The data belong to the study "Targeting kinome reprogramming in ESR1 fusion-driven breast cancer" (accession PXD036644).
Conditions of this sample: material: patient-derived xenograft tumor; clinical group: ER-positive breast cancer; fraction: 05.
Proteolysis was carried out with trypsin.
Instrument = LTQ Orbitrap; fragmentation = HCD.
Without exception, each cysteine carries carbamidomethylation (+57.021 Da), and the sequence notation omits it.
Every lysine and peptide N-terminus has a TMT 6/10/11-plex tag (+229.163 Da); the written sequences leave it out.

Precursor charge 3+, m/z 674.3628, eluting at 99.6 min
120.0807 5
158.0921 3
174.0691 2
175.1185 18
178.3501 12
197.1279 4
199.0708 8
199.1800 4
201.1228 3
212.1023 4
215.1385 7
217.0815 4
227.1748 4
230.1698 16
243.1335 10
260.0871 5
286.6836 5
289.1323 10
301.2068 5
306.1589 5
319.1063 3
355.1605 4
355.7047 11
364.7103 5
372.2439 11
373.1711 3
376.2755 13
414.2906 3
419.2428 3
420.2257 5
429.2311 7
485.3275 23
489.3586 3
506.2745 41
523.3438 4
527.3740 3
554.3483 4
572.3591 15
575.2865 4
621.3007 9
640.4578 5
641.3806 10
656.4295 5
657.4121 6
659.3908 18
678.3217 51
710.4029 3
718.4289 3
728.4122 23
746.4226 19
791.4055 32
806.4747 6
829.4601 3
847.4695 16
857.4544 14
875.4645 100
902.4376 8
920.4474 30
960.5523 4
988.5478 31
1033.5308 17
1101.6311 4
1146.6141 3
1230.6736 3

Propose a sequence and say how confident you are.
AALSSSELLELGDSLMR
Confidence: 0.99

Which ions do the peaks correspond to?
158.0921  y1-NH3
175.1185  y1
199.0708  int. SE-H2O
199.1800  int. LL-CO
201.1228  int. LS
215.1385  int. EL-CO
217.0815  int. SE
227.1748  int. LL
230.1698  intact tag
243.1335  int. EL
260.0871  int. GDS
289.1323  y2-NH3
301.2068  b1
306.1589  y2
372.2439  b2
373.1711  int. LGDS
419.2428  y3
485.3275  b3
506.2745  y4
554.3483  b4-H2O
572.3591  b4
621.3007  y5
641.3806  b5-H2O
659.3908  b5
678.3217  y6
718.4289  a6
728.4122  b6-H2O
746.4226  b6
791.4055  y7
847.4695  a7
857.4544  b7-H2O
875.4645  b7
902.4376  y8-H2O
920.4474  y8
960.5523  a8
988.5478  b8
1033.5308  y9
1101.6311  b9
1146.6141  y10
1230.6736  b10

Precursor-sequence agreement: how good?
The error is -2.4 ppm relative to the theoretical m/z of 674.3644.